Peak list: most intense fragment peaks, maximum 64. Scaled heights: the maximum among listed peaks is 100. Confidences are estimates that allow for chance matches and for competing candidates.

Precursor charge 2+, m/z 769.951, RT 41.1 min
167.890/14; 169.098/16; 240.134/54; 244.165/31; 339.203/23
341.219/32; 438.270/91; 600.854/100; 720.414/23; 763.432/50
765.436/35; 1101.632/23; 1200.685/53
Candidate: VPAAPPTKPEIPPPK, probable
Mods: none; Share of listed intensity explained: 82%; Bond coverage: 5 of 14; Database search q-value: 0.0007; Protein: Titin (Ttn, A2ASS6); Organism: Mus musculus; Neutral mass: 1537.887 Da
Peaks accounted for: 169.098 int(PA); 240.134 int(PAA); 244.165 y2+; 339.203 b4+; 341.219 y3+; 438.270 y4+; 600.854 y11++; 720.414 y14++; 1101.632 b11+; 1200.685 y11+

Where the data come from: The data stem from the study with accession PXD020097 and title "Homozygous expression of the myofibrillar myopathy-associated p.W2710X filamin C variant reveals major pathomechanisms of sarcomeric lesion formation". Sample from Mus musculus. Experimental condition: material: soleus muscle fiber sarcoplasm, laser-microdissected; extract: tryptic digest. Digestion was done with trypsin. Run on Q Exactive.